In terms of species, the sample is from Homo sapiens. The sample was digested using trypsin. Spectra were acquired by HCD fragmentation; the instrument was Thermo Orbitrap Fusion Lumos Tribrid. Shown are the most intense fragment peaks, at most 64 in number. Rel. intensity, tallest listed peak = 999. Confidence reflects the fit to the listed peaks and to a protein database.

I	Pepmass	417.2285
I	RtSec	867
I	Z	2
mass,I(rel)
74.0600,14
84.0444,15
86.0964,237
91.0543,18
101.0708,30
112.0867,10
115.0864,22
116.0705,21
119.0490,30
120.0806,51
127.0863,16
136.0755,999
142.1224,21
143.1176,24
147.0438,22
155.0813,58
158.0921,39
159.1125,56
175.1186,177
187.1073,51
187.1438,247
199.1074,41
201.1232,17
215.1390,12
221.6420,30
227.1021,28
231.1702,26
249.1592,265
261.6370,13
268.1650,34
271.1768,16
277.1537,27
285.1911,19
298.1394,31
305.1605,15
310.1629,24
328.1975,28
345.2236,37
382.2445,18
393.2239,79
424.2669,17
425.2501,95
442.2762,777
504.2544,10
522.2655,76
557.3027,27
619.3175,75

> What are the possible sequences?
YLDPGLR [highly likely, 90%]

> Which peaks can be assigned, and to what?
immonium Y 136.0755, y4+ 442.2762, a2+ 249.1592, immonium L/I 86.0964, y1+ 175.1186, y4-NH3+ 425.2501, internal PG 155.0813, y1-NH3+ 158.0921, y3+ 345.2236, internal PGL 268.1650, y4++ 221.6420, y3-NH3+ 328.1975, b2+ 277.1537, y5+ 557.3027, y4-H2O+ 424.2669, internal PG-CO 127.0863, y2-NH3+ 271.1768, immonium R-NH3 112.0867

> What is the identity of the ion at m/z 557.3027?
For m/z 557.3027, the assignment is y5+: the last 5 residues (DPGLR), charge 1+.

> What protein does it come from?
Multifunctional procollagen lysine hydroxylase and glycosyltransferase LH3 (PLOD3, O60568), residues 199 to 205.

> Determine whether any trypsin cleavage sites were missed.
No missed sites.